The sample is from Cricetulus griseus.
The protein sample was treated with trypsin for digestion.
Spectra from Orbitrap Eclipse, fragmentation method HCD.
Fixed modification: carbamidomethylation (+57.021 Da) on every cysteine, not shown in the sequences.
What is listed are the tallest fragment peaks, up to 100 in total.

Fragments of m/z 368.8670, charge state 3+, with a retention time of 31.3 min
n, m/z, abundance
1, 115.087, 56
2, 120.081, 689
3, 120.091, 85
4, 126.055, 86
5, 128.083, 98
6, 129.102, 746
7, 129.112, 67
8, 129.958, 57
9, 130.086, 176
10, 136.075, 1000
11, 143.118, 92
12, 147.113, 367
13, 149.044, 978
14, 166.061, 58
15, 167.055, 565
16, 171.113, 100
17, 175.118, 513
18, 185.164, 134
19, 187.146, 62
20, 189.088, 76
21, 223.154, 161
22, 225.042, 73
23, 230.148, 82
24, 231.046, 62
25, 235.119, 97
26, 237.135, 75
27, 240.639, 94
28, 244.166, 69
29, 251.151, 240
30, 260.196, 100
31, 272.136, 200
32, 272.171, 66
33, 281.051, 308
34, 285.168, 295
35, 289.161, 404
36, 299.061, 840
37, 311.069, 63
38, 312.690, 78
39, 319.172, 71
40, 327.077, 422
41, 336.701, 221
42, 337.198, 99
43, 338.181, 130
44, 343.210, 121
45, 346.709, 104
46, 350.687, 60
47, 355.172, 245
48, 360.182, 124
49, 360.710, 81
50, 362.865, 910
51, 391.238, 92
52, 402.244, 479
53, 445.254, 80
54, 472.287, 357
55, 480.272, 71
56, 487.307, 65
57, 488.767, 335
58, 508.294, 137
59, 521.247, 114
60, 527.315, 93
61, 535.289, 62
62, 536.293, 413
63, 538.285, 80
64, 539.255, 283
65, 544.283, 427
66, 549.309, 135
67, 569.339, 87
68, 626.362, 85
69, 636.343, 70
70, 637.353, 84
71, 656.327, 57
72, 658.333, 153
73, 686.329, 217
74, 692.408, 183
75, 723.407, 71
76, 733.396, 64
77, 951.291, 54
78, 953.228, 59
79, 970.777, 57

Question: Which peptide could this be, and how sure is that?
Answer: QSRPSFINR
Reliability: near certain, 99%
Runners-up: none close

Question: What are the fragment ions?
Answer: precursor-H2O+++ = 362.865, Imm-F = 120.081, y1 = 175.118, y3 = 402.244, y2 = 289.161, y8++ = 488.767, b5-NH3 = 539.255, b3-NH3 = 355.172, b6-NH3 = 686.329, y2-NH3 = 272.136, y4 = 549.309, y7++ = 445.254, y5 = 636.343, Imm-R = 129.112, y6 = 733.396

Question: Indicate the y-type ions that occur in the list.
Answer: y1, y2, y3, y4, y5, y6, y7 and y8.